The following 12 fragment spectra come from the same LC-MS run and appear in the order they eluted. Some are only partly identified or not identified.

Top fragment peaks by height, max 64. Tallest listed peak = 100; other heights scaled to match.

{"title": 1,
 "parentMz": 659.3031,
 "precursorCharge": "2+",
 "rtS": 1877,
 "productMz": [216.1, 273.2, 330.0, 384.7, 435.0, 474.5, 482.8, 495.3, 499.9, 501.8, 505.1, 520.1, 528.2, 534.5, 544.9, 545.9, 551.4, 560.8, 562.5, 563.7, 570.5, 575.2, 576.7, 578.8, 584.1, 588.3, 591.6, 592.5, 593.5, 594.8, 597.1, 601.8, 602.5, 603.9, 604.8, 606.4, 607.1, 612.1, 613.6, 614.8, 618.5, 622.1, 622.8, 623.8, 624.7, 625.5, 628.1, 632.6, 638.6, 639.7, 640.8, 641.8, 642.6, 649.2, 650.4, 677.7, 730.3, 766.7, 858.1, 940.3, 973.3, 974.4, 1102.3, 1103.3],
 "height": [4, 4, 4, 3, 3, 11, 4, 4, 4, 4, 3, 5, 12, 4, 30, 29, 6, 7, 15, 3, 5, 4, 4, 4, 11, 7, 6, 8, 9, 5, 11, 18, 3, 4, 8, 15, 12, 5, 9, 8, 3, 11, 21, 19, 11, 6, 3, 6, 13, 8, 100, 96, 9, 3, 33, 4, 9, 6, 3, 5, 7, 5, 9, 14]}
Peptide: NTEDQQQLADR 0.90
Precursor error: -3.1 ppm
Fragment annotation: b2 = 216.1; y2-NH3 = 273.2; b5 = 588.3; parent-H2O++ = 650.4; y6 = 730.3; b8-NH3 = 940.3; y8 = 973.3; y8 isotope = 974.4; y9 = 1102.3

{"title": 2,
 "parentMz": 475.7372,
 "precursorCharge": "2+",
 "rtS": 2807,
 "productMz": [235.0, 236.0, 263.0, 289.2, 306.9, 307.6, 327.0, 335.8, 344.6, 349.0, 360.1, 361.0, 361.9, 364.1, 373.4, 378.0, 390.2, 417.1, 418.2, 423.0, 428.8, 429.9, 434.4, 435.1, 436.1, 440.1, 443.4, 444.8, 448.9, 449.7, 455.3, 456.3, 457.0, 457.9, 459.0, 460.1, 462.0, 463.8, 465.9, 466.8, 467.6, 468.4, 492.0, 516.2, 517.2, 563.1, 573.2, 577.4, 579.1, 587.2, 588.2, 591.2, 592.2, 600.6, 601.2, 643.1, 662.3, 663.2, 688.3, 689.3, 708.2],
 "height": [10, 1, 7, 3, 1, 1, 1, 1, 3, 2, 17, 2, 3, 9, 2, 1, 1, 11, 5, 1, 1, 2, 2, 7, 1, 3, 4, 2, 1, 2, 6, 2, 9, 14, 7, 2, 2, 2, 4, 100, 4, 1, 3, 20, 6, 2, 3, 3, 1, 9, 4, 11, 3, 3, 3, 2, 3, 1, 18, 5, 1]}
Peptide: DFTAGVANR 0.99
Precursor error: -2.0 ppm
Fragment annotation: a2 = 235.0; b2 = 263.0; y2 = 289.2; y7++ = 344.6; y3 = 360.1; y3 isotope = 361.0; b3 = 364.1; b4-H2O = 417.1; b4 = 435.1; b4 isotope = 436.1; parent-H2O++ = 466.8; y5 = 516.2; y5 isotope = 517.2; b6-H2O = 573.2; y6 = 587.2; y6 isotope = 588.2; b6 = 591.2; b6 isotope = 592.2; b7 = 662.3; b7 isotope = 663.2; y7 = 688.3; y7 isotope = 689.3

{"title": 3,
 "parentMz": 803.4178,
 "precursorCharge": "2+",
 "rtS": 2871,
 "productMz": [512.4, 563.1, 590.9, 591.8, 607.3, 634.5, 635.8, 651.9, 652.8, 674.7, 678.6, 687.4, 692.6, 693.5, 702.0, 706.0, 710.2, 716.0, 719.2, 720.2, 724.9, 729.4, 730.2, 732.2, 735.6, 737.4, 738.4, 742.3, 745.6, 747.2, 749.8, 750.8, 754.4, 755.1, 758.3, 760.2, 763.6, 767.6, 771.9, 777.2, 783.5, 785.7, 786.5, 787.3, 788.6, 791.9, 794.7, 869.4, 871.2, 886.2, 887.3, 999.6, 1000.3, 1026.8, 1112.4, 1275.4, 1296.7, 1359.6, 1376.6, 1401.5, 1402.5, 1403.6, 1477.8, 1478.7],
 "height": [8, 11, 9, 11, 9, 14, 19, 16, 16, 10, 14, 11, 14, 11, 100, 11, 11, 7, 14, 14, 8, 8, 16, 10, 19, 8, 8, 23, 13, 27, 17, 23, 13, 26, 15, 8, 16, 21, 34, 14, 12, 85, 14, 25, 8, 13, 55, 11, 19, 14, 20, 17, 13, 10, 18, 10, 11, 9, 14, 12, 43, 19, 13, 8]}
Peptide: KTTYIIQNGNYYK 0.99
Precursor error: +0.7 ppm
Fragment annotation: b5 = 607.3; y6 = 758.3; parent-H2O++ = 794.7; y7 = 886.2; y8 = 999.6; y9 = 1112.4; b11 = 1296.7; y11-NH3 = 1359.6; y11 = 1376.6; y12 = 1477.8; y12 isotope = 1478.7

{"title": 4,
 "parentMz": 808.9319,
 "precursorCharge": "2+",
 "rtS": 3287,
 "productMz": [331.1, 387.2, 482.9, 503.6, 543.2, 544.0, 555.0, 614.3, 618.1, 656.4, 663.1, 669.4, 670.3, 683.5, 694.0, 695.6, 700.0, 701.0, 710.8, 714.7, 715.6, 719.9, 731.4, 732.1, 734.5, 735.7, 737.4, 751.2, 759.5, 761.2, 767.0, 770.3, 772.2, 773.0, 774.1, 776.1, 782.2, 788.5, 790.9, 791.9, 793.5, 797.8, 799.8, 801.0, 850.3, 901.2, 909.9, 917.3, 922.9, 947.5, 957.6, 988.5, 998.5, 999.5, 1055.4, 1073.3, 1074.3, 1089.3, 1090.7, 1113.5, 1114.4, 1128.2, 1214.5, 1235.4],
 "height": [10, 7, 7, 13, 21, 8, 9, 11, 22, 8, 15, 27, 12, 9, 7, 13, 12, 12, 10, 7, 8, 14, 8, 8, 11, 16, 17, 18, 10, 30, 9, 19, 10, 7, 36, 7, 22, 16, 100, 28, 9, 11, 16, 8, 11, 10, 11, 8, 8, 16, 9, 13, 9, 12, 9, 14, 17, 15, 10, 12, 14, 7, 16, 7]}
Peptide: NLSNVTAADLDTVKR 0.90
Precursor error: -2.3 ppm
Fragment annotation: y5 = 618.1; y6 = 731.4; parent-H2O++ = 799.8; y8 = 917.3; y9 = 988.5; b10 = 999.5; y10 = 1089.3; b11 = 1114.4

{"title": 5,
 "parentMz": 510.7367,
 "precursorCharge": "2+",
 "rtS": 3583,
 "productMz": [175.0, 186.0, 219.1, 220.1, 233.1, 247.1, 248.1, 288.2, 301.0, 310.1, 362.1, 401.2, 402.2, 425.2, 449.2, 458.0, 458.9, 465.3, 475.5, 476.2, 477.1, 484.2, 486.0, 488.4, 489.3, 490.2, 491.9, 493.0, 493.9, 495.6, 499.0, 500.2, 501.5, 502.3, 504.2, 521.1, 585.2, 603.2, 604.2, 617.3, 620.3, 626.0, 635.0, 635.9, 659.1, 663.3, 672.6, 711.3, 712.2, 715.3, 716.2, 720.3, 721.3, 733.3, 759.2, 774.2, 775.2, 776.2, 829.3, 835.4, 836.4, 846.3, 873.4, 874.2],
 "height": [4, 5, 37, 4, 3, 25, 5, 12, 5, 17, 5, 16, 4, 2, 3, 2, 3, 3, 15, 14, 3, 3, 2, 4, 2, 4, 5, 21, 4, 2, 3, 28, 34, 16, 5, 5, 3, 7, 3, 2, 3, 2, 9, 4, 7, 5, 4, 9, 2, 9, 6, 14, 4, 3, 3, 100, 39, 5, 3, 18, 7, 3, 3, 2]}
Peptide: FVDSFDYK 0.99
Precursor error: -1.1 ppm
Fragment annotation: a2 = 219.1; b2 = 247.1; y2 = 310.1; b3 = 362.1; y3 = 425.2; b4 = 449.2; parent-H2O++ = 501.5; b6 = 711.3; b6 isotope = 712.2; y6 = 774.2; y6 isotope = 775.2; y7 = 873.4

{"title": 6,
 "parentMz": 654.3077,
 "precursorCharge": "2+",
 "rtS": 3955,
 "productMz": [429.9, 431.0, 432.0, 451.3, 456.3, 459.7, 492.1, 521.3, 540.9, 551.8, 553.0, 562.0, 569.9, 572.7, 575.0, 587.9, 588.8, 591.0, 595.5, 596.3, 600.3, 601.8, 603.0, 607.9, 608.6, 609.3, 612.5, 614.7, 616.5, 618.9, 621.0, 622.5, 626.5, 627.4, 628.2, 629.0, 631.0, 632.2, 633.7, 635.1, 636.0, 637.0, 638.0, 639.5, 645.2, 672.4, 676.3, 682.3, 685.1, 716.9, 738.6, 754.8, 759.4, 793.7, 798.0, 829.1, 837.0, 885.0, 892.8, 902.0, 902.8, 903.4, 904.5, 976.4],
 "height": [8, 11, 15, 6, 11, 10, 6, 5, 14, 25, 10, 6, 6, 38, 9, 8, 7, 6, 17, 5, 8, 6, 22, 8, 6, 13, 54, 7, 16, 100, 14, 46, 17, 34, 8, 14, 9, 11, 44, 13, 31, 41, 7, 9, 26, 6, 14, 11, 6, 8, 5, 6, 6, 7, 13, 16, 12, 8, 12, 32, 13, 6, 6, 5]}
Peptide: YPAM[Oxidation]FSYIGSR 0.45; alternatively YPAM[Oxidation]FSYLGSR 0.45
Fragment annotation for the leading candidate: a4 = 451.3; y10++ = 572.7; parent-H2O++ = 645.2; y6 = 682.3; y8 = 976.4

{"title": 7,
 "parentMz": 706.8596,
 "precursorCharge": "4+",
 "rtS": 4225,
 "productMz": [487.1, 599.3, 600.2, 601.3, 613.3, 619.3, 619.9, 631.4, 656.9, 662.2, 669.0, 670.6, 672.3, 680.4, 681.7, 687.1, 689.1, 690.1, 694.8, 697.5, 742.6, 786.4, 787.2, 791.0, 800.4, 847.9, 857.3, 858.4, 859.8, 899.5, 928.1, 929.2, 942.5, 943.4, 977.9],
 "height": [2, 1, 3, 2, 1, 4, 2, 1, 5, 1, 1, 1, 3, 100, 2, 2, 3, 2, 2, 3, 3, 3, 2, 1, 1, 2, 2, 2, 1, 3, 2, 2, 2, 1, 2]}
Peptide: KIGC[Carbamidomethyl]EVIAASTDSHFTHLAWINTPR 0.99
Precursor error: -1.2 ppm
Fragment annotation: y5 = 600.2; y5 isotope = 601.3; b19+++ = 680.4; b6 = 687.1; y6 = 786.4; y6 isotope = 787.2; y7 = 857.3; y24+++ = 899.5

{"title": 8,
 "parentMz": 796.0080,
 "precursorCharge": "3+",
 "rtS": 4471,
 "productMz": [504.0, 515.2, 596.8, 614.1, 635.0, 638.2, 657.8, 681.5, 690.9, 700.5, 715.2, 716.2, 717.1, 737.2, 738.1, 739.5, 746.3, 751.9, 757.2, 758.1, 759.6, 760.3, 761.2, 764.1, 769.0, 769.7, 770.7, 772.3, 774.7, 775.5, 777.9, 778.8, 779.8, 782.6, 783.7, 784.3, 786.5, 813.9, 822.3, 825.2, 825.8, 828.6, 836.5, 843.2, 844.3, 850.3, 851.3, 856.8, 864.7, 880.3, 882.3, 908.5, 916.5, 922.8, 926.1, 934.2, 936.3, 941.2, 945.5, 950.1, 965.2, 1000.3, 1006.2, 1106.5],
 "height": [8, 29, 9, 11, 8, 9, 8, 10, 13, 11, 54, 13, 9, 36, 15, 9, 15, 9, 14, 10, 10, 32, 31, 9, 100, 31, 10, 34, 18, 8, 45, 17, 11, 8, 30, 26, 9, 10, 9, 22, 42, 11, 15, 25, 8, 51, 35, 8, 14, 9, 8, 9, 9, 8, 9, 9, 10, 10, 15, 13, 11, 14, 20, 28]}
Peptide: HGEGWAVLPNGDFYQGC[Carbamidomethyl]YC[Carbamidomethyl]R 0.90
Precursor error: -1.4 ppm
Fragment annotation: y7++ = 504.0; b6 = 638.2; b13++ = 690.9; y5 = 715.2; y5 isotope = 716.2; b7 = 737.2; b7 isotope = 738.1; y12++ = 769.0; b14++ = 772.3; a8 = 822.3; y13++ = 825.8; b15++ = 836.5; y6 = 843.2; y6 isotope = 844.3; b8 = 850.3; b8 isotope = 851.3; y7 = 1006.2; b19++ = 1106.5

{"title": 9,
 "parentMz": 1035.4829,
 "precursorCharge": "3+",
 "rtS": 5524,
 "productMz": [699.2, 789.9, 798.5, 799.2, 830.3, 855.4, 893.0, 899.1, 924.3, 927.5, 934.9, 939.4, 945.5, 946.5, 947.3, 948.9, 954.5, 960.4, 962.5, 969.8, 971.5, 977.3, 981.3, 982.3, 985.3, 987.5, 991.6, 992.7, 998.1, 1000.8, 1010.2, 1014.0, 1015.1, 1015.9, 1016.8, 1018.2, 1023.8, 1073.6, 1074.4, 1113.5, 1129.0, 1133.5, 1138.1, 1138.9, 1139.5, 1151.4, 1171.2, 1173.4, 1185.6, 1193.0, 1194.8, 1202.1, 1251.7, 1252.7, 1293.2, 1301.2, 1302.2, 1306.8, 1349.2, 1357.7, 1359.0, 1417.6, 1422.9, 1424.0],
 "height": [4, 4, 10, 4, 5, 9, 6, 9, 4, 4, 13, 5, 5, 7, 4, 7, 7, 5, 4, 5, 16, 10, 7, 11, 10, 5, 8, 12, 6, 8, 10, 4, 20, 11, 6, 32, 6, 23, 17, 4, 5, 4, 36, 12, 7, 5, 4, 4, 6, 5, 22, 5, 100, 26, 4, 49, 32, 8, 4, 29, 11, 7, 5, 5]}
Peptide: TGTMLVNLQYDC[Carbamidomethyl]IDNWC[Carbamidomethyl]GFVSTPTRR 0.90
Precursor error: -1.5 ppm
Fragment annotation: y13++ or y7-H2O = 798.5; b8 = 830.3; y14++ = 855.4; y15++ = 934.9; y8-H2O = 945.5; y8-NH3 = 946.5; y8-NH3 isotope = 947.3; y16++ = 992.7; y18++ = 1138.1; y19++ or b20++ = 1194.8; y20++ = 1251.7; y21++ = 1301.2; y22++ = 1357.7

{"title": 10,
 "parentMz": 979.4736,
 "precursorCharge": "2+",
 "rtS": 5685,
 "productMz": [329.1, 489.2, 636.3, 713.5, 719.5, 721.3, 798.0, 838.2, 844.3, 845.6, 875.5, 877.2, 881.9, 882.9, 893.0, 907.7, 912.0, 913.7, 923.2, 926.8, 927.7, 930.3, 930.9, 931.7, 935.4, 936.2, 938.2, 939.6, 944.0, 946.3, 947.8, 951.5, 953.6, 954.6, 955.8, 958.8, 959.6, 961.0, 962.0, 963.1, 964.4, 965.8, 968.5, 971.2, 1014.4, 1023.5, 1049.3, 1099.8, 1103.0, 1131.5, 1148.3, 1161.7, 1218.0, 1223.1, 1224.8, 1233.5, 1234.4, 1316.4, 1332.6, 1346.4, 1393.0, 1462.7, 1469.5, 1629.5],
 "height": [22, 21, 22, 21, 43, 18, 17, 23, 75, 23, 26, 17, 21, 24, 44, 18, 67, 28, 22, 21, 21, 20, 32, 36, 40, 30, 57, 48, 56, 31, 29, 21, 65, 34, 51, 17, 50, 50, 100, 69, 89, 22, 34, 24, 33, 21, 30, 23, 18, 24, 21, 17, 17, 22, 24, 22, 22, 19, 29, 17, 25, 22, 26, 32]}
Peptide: VGDPQEVNAIADLFC[Carbamidomethyl]PGR 0.90
Precursor error: -1.9 ppm
Fragment annotation: y3 = 329.1; y4 = 489.2; y5 = 636.3; y15++ = 844.3; y8 = 935.4; y8 isotope = 936.2; parent-NH3++ = 971.2; b10 = 1023.5; y11 = 1233.5; y12 = 1332.6; b14 = 1469.5; b15 = 1629.5

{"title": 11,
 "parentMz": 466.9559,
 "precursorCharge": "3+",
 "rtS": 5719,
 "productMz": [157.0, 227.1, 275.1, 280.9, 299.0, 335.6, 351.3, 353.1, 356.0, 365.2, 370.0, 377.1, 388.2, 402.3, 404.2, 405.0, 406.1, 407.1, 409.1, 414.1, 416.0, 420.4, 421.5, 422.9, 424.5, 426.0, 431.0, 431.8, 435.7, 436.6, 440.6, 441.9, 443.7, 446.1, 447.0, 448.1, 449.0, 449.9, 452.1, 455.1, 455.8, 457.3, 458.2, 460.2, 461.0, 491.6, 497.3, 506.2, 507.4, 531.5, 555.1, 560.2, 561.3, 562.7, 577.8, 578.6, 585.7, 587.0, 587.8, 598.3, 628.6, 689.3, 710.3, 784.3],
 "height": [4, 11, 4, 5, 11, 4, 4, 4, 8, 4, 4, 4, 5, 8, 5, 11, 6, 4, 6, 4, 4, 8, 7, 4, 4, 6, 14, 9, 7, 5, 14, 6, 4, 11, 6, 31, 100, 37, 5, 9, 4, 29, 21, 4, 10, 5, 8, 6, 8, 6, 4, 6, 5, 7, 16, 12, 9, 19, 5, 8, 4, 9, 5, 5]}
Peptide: LLLSAVIETAIQK 0.90
Precursor error: -2.5 ppm
Fragment annotation: b2 = 227.1; y2 = 275.1; b7++ = 356.0; y3 = 388.2; b8++ = 420.4; parent-H2O+++ = 461.0; y5 = 560.2; y11-H2O++ = 577.8; y11++ = 587.0; y6 = 689.3; b7 = 710.3

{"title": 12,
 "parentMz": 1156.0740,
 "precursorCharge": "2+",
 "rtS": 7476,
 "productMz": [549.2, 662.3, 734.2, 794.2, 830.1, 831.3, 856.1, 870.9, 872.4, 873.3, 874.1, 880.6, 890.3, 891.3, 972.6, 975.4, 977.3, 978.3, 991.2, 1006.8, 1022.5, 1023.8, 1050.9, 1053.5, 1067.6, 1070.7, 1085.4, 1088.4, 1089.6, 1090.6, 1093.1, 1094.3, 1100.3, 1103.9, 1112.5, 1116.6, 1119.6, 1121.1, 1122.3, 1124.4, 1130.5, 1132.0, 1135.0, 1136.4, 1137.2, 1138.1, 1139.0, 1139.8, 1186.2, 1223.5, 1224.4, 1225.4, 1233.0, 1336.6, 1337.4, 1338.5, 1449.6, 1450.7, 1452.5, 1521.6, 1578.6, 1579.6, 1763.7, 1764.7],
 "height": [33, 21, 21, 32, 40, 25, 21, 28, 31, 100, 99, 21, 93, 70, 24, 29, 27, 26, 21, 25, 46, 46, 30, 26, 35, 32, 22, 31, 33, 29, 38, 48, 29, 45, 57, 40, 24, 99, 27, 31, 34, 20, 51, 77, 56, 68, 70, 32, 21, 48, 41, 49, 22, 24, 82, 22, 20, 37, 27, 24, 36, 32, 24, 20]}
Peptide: ALDVMGFGAILSDLDMLC[Carbamidomethyl]ITR 0.90
Precursor error: -3.8 ppm
Fragment annotation: y4 = 549.2; y5 = 662.3; b7 = 734.2; b10 = 975.4; y18++ = 1006.8; b11 = 1088.4; y9-NH3 = 1119.6; y9 = 1136.4; y10 = 1223.5; y10 isotope = 1224.4; y11 = 1336.6; y12 = 1449.6

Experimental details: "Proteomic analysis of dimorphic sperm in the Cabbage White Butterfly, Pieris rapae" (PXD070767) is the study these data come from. The sample was taken from Pieris rapae rapae. The protease used was trypsin. Measured on Orbitrap Fusion Lumos (CID). Fragment tolerance: 0.5 m/z.